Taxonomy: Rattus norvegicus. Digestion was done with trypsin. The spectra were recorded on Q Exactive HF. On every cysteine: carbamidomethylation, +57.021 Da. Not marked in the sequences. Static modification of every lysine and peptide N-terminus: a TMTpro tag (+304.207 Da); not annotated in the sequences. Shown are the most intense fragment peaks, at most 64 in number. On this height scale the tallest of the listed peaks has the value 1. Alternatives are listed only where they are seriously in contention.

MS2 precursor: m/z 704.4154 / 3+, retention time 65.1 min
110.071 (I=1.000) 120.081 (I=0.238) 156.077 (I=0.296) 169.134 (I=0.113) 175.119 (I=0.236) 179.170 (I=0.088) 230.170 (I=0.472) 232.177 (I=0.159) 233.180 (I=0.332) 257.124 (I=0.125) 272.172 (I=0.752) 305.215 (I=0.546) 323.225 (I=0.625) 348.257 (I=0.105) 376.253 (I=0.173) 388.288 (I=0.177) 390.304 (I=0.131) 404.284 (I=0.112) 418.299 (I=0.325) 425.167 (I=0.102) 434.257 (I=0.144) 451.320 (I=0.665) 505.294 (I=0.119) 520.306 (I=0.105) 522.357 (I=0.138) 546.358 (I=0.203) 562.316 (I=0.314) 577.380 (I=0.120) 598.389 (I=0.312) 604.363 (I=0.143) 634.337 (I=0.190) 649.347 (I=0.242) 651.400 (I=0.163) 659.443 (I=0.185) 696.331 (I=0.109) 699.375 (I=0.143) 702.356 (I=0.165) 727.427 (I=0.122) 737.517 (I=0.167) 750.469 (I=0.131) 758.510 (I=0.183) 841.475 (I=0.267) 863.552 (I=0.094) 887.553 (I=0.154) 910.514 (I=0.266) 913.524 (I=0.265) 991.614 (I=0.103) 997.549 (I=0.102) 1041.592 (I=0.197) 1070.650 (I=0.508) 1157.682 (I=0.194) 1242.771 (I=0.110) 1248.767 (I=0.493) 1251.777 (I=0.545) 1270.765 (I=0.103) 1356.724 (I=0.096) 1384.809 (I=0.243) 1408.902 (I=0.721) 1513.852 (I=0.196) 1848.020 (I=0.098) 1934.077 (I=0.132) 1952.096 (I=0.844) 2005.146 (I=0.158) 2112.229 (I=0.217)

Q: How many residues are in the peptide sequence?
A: 10 amino acid residues.

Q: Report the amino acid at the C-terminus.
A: K, that is, lysine.

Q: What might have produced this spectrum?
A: KFADSLNEFK, probability 99%

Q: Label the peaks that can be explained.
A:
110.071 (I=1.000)[unknown] 120.081 (I=0.238)[imm(F)] 156.077 (I=0.296)[unknown] 169.134 (I=0.113)[unknown] 175.119 (I=0.236)[unknown] 179.170 (I=0.088)[unknown] 230.170 (I=0.472)[unknown] 232.177 (I=0.159)[unknown] 233.180 (I=0.332)[unknown] 257.124 (I=0.125)[unknown] 272.172 (I=0.752)[unknown] 305.215 (I=0.546)[cleaved tag] 323.225 (I=0.625)[unknown] 348.257 (I=0.105)[unknown] 376.253 (I=0.173)[unknown] 388.288 (I=0.177)[unknown] 390.304 (I=0.131)[unknown] 404.284 (I=0.112)[unknown] 418.299 (I=0.325)[unknown] 425.167 (I=0.102)[unknown] 434.257 (I=0.144)[unknown] 451.320 (I=0.665)[y1] 505.294 (I=0.119)[unknown] 520.306 (I=0.105)[unknown] 522.357 (I=0.138)[unknown] 546.358 (I=0.203)[unknown] 562.316 (I=0.314)[unknown] 577.380 (I=0.120)[unknown] 598.389 (I=0.312)[y2] 604.363 (I=0.143)[unknown] 634.337 (I=0.190)[unknown] 649.347 (I=0.242)[unknown] 651.400 (I=0.163)[unknown] 659.443 (I=0.185)[unknown] 696.331 (I=0.109)[unknown] 699.375 (I=0.143)[unknown] 702.356 (I=0.165)[unknown] 727.427 (I=0.122)[y3] 737.517 (I=0.167)[b1] 750.469 (I=0.131)[unknown] 758.510 (I=0.183)[unknown] 841.475 (I=0.267)[y4] 863.552 (I=0.094)[unknown] 887.553 (I=0.154)[unknown] 910.514 (I=0.266)[unknown] 913.524 (I=0.265)[unknown] 991.614 (I=0.103)[unknown] 997.549 (I=0.102)[unknown] 1041.592 (I=0.197)[y6] 1070.650 (I=0.508)[b4] 1157.682 (I=0.194)[b5] 1242.771 (I=0.110)[a6] 1248.767 (I=0.493)[unknown] 1251.777 (I=0.545)[unknown] 1270.765 (I=0.103)[b6] 1356.724 (I=0.096)[y9-H2O] 1384.809 (I=0.243)[b7] 1408.902 (I=0.721)[unknown] 1513.852 (I=0.196)[b8] 1848.020 (I=0.098)[unknown] 1934.077 (I=0.132)[unknown] 1952.096 (I=0.844)[unknown] 2005.146 (I=0.158)[unknown] 2112.229 (I=0.217)[unknown]

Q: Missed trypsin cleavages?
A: 1, C-terminal to K1.

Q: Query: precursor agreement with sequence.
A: Taking 704.4154 as the calculated m/z, the error equals 0.0 ppm.

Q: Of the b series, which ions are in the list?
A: b1, b4, b5, b6, b7 and b8.